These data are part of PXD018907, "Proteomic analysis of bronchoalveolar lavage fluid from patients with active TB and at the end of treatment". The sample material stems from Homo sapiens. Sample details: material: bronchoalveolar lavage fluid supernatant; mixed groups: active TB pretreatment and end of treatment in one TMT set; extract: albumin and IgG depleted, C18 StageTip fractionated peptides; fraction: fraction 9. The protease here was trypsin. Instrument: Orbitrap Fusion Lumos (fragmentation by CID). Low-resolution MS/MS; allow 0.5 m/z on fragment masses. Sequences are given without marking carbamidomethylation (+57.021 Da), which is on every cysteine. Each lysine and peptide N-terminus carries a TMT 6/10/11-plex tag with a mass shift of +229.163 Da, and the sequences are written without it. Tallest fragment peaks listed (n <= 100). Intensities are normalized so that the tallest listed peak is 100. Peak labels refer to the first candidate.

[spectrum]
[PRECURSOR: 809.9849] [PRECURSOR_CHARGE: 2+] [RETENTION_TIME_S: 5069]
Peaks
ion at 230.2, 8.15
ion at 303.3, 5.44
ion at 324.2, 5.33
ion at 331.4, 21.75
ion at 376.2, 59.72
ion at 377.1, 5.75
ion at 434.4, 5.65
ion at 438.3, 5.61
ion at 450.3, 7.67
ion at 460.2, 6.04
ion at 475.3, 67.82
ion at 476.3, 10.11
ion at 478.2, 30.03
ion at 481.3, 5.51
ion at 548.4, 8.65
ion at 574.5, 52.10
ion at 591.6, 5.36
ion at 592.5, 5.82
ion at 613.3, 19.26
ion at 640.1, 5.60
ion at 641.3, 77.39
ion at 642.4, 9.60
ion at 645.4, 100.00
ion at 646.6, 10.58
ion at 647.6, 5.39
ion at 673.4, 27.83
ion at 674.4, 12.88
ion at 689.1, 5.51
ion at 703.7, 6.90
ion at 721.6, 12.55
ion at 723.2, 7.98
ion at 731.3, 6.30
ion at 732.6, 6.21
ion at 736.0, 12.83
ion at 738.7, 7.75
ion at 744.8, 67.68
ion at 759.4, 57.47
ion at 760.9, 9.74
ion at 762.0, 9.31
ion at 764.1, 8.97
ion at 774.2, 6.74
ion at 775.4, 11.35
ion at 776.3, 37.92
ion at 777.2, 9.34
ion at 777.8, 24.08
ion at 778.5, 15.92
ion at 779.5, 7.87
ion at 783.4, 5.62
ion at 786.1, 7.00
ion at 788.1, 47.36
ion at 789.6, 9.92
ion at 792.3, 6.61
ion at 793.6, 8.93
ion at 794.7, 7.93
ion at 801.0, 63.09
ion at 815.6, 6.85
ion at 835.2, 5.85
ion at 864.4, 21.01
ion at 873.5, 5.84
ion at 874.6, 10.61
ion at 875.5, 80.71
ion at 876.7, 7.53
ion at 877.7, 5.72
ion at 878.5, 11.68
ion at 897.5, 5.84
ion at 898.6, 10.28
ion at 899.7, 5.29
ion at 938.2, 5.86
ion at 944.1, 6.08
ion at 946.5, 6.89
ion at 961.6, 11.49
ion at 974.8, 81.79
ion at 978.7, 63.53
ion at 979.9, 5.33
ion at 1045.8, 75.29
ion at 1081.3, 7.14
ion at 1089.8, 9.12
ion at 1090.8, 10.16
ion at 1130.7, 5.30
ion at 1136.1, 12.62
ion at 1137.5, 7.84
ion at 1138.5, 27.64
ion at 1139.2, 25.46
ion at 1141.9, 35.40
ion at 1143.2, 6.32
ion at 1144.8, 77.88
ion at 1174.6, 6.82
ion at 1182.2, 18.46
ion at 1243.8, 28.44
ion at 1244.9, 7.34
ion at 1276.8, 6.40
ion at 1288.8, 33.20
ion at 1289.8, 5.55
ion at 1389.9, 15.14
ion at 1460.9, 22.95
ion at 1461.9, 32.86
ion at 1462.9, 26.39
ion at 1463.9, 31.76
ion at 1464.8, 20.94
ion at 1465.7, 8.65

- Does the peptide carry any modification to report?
  No, nothing to report.

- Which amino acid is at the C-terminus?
  Lysine (K).

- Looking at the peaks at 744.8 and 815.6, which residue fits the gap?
  They sit 70.8 apart, and that matches alanine (A) (residue mass 71.0).

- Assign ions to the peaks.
  y(1)+ = 376.2, y(2)+ = 475.3, y(3)+ = 574.5, y(4)+ = 645.4, y(5)+ = 744.8, y(6)+ = 815.6, y(7)+ = 978.7, y(8)+ = 1141.9, y(9)+ = 1288.8, b(1)+ = 331.4, b(2)+ = 478.2, b(3)+ = 641.3, b(5)+ = 875.5, b(6)+ = 974.8, b(7)+ = 1045.8, b(8)+ = 1144.8, b(9)+ = 1243.8, y(7)-NH3+ = 961.6, b(2)-H2O+ = 460.2, a(1)+ = 303.3, a(2)+ = 450.3, a(3)+ = 613.3, precursor-H2O++ = 801.0, y(1)+ 13C = 377.1, y(2)+ 13C = 476.3, b(3)+ 13C = 642.4, y(4)+ 13C = 646.6, b(5)+ 13C = 876.7, y(7)+ 13C = 979.9, b(9)+ 13C = 1244.9, y(9)+ 13C = 1289.8

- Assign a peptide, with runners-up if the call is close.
  TFYYAVAVVK
Est. probability: 99%

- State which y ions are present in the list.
  y1, y2, y3, y4, y5, y6, y7, y8 and y9.

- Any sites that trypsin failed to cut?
  Missed cleavages: none.

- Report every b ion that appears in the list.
  b1, b2, b3, b5, b6, b7, b8 and b9.